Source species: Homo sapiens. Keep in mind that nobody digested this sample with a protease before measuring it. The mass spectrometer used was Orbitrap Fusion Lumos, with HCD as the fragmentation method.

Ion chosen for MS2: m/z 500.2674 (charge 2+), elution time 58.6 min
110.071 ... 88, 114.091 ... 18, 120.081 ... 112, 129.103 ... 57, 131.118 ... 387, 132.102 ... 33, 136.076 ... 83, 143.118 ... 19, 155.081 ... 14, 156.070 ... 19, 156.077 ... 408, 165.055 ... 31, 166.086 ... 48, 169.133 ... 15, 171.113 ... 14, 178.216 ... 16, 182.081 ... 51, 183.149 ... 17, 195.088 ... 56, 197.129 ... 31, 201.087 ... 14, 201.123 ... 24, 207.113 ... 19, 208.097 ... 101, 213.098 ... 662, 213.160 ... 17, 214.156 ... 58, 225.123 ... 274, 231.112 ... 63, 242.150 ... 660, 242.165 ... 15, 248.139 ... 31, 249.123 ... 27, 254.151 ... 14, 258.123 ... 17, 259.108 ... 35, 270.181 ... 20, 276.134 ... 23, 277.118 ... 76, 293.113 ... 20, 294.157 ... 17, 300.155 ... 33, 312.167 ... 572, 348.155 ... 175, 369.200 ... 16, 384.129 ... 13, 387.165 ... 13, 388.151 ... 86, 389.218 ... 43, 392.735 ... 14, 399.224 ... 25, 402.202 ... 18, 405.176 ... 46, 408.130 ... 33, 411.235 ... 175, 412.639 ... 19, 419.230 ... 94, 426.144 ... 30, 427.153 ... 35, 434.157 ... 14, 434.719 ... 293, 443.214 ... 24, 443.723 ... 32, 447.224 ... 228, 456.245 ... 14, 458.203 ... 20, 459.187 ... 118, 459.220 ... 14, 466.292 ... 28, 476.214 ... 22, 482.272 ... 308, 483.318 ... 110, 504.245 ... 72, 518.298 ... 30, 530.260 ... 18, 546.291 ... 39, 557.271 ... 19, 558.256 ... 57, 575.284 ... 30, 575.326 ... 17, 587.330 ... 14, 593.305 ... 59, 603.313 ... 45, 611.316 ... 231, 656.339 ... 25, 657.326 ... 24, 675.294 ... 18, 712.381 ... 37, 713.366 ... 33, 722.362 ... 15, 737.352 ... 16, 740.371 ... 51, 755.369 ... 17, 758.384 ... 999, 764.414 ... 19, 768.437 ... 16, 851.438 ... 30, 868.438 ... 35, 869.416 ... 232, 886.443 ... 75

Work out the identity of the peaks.
y1 156.077, y2 213.098, y3 312.167, y4 411.235, y5 482.272, y6 611.316, y7 758.384, y8 886.443, y8^2 443.723, b2 242.150, b3 389.218, y2-H2O 195.088, y3-H2O 294.157, y6-H2O 593.305, y7-H2O 740.371, y8-H2O 868.438, y8-NH3 869.416, y8-H2O^2 434.719, b2-NH3 225.123, a2 214.156, internal-AV-CO 143.118, internal-AV 171.113, internal-EA 201.087, internal-QF-CO 248.139, internal-FE-CO 249.123, internal-FE-H2O 259.108, internal-AVV 270.181, internal-QF 276.134, internal-FE 277.118, internal-EAV 300.155, internal-FEA 348.155, internal-QFE-H2O 387.165, internal-EAVV 399.224, internal-QFE 405.176, internal-FEAV 447.224, internal-QFEA 476.214, immonium H 110.071, immonium F 120.081

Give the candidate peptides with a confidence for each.
1) IQFEAVVGH (99%)